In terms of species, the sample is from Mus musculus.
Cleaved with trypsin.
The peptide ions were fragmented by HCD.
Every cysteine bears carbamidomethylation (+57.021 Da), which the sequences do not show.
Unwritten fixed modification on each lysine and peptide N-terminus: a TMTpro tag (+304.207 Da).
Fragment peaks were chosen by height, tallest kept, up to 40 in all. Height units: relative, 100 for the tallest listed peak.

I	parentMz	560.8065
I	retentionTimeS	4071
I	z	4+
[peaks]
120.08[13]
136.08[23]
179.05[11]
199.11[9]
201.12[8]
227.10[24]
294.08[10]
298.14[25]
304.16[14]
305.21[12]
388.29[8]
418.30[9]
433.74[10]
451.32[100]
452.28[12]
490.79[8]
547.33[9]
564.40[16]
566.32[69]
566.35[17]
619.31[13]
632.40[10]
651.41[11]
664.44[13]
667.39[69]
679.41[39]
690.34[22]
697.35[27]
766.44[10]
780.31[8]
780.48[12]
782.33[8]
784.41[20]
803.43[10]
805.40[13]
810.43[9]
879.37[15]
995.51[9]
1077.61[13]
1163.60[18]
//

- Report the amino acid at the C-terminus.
  K, that is, lysine.

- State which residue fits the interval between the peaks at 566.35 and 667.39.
  Here the gap is 101.04, a match for threonine (T) with its residue mass of 101.05.

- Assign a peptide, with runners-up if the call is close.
  FNISN(deam)GGPAPEAITDK
Match confidence: good, 95%

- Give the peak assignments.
  451.32 y1+, 566.35 y2+, 667.39 y3+, 780.48 y4+, 490.79 y6++, 1077.61 y7+, 452.28 b1+, 679.41 b3+, 766.44 b4+, 995.51 b7+, 1163.60 b9+, 651.41 a3+, 199.11 int(PE-CO), 201.12 int(IS), 227.10 int(PE), 298.14 int(APE), 120.08 F immonium, 305.21 tag ion

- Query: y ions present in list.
  y1, y2, y3, y4, y6 and y7.

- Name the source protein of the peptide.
  Phosphoglucomutase-1 (Pgm1, Q9D0F9), residues 131 to 146.

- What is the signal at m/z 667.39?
  Ion: y3+. m/z: 667.39. Corresponds to the last 3 residues (TDK), charge 1+.

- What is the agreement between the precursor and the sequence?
  The calculated m/z is 560.8068, so the error is -0.6 ppm.